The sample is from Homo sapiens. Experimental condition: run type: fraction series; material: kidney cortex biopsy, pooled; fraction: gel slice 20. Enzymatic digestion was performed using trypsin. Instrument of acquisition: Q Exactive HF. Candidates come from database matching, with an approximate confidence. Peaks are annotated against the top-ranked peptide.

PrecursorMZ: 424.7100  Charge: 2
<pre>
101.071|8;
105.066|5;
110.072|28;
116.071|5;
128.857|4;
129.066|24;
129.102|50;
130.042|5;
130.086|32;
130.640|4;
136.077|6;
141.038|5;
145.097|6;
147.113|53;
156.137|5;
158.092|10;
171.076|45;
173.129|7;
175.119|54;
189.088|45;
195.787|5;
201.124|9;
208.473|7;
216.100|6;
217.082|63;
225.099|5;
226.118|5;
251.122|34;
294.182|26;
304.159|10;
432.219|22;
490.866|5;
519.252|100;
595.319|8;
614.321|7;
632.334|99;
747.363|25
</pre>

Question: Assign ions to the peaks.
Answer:
m/z 101.071: Q immonium
m/z 158.092: y1-NH3
m/z 173.129: internal-LS-CO
m/z 175.119: y1
m/z 189.088: a2
m/z 201.124: internal-LS
m/z 217.082: b2
m/z 251.122: y4-H2O^2
m/z 304.159: y2
m/z 432.219: y3
m/z 519.252: y4
m/z 614.321: y5-H2O
m/z 632.334: y5
m/z 747.363: y6

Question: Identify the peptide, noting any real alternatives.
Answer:
1. TDLSQER: high, 99%